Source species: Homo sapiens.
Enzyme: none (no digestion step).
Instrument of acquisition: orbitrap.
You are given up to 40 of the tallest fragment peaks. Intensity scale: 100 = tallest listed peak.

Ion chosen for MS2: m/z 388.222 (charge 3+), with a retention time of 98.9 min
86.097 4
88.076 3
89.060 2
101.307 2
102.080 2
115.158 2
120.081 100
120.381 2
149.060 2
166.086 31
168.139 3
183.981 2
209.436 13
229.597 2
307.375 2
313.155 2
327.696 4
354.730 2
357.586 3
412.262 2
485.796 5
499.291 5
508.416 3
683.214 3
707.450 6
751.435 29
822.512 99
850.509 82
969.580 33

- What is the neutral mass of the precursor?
  1161.644 Da = 3 × (m/z − 1.00728).

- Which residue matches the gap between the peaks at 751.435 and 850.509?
  Observed 99.074, residue mass 99.068, matched to valine (V).

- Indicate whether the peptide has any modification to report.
  No reportable modification.

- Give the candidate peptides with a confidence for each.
  RPRMLPVFF
ID confidence: strong, 95%
Lower-ranked matches: -

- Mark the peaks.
  y1 = 166.086; y2 = 313.155; b5++ = 327.696; b6 = 751.435; b7 = 850.509; b8++ = 499.291; a7 = 822.512; immonium L/I = 86.097; immonium F = 120.081